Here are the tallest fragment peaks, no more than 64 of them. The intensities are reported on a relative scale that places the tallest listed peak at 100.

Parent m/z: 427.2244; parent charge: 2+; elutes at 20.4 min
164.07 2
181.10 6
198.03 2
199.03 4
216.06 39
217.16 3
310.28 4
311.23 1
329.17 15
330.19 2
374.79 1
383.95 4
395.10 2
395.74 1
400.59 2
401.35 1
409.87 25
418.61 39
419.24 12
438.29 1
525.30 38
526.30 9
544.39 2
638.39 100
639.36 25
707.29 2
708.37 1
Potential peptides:
* SQLSQYK [secure]
Molecular formula: C37H60N10O13; Monoisotopic mass: 852.4341 Da; Precursor error: +0.1 ppm; Intensity explained: 81%; Bonds covered: 6 of 6; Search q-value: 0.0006
Annotation: y5 = 638.39, prec-H2O^2 = 418.61, b2 = 216.06, y4 = 525.30, y5 M+1 = 639.36, b3 = 329.17, b2-NH3 = 199.03, y6^2 = 383.95, y2 = 310.28, b2-H2O = 198.03, b6 = 707.29, b5 = 544.39, b6 M+1 = 708.37, y3 = 438.29

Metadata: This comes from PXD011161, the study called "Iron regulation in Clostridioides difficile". The sample was sourced from Clostridioides difficile 050-P50-2011. The peptides come from proteins digested with trypsin. The mass spectrometer used was LTQ Orbitrap Elite, with CID as the fragmentation method. Fragments were measured at unit resolution, so match them within 0.5 m/z.